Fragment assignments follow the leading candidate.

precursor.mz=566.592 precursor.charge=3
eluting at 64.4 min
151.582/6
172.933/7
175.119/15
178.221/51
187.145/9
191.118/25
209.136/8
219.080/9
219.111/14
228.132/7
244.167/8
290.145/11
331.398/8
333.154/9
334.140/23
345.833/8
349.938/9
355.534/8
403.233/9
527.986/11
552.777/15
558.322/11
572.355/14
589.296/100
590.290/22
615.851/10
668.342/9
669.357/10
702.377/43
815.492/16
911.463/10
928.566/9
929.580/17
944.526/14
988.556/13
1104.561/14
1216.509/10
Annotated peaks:
  175.119 y1+
  191.118 a2+
  219.111 b2+
  290.145 y2+
  334.140 b3+
  403.233 y3+
  552.777 y8++
  589.296 y5+
  702.377 y6+
  944.526 y7+
  1104.561 y8+
Possible identities: {"FADMEC(cam)K(gg)LGEIDR": "near certain"}
Calculated mass: 1696.7549 Da
Bond coverage: 9 of 12
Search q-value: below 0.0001
Observed mass: 1696.754 Da

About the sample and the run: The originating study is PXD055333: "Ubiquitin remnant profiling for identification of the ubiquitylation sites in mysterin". Derived from Homo sapiens. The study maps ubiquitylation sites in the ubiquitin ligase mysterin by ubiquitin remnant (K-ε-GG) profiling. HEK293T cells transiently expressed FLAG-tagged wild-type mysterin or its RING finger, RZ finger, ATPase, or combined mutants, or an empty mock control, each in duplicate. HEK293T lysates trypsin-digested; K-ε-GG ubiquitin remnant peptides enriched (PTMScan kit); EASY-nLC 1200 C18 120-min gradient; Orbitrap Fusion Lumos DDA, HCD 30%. Sample conditions: strain: HEK293T; material: cells; genotype: mysterin RING finger mutant (H4014N) overexpression; extract: K-ε-GG ubiquitin remnant peptide enrichment. Proteolysis was carried out with trypsin. The instrument was Orbitrap Fusion Lumos, and the fragmentation method was HCD.